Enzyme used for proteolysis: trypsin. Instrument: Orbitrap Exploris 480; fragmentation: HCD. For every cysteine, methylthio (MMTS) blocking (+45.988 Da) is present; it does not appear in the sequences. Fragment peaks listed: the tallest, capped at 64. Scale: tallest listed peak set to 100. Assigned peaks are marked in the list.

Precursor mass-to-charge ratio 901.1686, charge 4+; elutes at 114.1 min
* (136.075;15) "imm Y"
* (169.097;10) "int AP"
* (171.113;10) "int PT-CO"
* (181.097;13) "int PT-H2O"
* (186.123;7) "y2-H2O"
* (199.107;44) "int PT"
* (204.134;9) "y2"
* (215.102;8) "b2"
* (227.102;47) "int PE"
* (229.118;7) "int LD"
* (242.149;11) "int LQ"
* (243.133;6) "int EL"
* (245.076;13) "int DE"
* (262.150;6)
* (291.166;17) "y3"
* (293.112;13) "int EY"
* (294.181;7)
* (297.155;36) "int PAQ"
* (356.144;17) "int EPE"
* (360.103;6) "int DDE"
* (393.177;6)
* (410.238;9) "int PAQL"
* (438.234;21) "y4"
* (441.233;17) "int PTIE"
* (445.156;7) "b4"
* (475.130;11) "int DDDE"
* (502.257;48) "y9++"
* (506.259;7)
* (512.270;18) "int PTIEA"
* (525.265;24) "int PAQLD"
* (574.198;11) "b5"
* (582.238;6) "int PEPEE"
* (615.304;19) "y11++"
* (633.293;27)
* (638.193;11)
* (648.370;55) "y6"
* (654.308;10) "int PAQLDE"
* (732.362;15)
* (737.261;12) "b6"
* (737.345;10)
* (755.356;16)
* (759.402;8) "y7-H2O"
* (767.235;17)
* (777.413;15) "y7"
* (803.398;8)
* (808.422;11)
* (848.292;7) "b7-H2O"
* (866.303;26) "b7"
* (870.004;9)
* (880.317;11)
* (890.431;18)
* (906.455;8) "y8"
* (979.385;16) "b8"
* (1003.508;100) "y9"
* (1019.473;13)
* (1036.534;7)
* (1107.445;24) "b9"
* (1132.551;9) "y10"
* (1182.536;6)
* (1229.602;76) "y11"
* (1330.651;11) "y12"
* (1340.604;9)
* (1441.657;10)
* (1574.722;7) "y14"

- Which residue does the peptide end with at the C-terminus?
  It is lysine (K).

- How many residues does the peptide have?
  The peptide is 32 residues long.

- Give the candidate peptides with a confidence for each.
  VDDDEYELQPTIEAPAQLDETPEPEEPIFSGK (very strong, 99%)

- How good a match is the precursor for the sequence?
  Since the calculated m/z is 901.1703, the error works out to -1.8 ppm.

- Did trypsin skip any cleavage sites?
  Count: 0.

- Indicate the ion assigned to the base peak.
  The ion at m/z 1003.508 is y9, corresponding to the last 9 residues (PEEPIFSGK), charge 1+.